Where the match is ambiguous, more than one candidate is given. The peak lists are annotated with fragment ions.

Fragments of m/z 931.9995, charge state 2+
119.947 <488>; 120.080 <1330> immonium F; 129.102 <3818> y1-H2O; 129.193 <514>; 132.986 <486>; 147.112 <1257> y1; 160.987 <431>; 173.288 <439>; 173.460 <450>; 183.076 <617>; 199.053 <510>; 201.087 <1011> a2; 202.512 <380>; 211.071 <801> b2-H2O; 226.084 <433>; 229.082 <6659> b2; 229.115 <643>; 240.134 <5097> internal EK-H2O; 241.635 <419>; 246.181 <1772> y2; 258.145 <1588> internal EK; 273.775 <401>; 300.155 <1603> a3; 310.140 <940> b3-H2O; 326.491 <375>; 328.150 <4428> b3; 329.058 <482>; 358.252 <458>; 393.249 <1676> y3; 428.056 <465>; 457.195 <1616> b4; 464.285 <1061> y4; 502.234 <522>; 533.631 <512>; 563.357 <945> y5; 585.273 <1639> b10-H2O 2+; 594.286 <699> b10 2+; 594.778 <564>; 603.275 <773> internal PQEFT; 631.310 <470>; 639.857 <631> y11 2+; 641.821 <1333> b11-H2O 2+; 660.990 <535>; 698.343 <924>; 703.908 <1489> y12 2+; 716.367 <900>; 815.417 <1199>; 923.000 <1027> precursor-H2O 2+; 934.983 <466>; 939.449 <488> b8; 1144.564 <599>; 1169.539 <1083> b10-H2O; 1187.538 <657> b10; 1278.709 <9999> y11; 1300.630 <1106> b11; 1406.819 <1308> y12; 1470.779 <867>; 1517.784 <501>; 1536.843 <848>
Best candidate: (ac)-DAVEKPQEFTIVAFVK (confidence 99%)
Calculated monoisotopic mass: 1861.9826 Da
Matched intensity: 77%
Source protein: Apolipoprotein B-100 (APOB, P04114)
Protein's organism: Homo sapiens
Neutral mass: 1861.984 Da
Residues whose order the peaks leave open: D1-A2, P6-E8, F9-T10

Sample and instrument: Organism(s): Homo sapiens. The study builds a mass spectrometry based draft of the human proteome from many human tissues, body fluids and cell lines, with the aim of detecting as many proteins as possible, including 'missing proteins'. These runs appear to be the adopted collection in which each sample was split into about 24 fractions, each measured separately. The sample was digested using trypsin. Fragmented by HCD.